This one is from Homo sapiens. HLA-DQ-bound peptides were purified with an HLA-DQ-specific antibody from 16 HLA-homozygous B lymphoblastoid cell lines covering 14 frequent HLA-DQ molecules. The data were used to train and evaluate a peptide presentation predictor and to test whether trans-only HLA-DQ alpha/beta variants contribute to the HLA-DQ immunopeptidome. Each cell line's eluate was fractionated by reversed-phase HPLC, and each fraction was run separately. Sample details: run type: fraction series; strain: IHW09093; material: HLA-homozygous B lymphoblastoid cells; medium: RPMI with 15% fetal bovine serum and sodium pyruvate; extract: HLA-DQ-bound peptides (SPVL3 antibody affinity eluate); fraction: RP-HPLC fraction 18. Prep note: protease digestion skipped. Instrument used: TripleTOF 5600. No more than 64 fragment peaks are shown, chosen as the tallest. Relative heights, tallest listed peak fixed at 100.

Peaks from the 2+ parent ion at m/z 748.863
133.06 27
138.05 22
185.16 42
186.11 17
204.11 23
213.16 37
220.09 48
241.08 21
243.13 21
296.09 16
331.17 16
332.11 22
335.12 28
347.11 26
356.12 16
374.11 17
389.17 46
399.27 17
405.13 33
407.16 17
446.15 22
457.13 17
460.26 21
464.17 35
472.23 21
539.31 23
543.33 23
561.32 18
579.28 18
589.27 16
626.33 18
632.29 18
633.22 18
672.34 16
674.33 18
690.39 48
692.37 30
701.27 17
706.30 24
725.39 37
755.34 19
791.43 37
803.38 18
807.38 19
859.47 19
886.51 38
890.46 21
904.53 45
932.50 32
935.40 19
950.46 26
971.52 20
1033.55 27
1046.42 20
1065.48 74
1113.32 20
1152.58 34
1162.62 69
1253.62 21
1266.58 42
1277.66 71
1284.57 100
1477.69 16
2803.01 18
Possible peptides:
* LVGKYETLEEDSN (prob. 99%)
Modifications: none
Theoretical neutral mass: 1495.7042 Da
Share of listed intensity explained: 47%
Bonds covered: 9 of 12
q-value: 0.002
Protein: Carbohydrate sulfotransferase 11 (CHST11, Q9NPF2)
Neutral mass: 1495.711 Da
Identified fragments: y1 = 133.06, a2 = 185.16, b2 = 213.16, y2 = 220.09, internal EDS = 332.11, y3 = 335.12, y4-H2O = 446.15, y4 = 464.17, b5-H2O = 543.33, b5 = 561.32, b6-H2O = 672.34, b12-NH3++ = 674.33, b6 = 690.39, y6 = 706.30, b7 = 791.43, b8-H2O = 886.51, b8 = 904.53, b9 = 1033.55, b10 = 1162.62, y11-H2O = 1266.58, b11 = 1277.66, y11 = 1284.57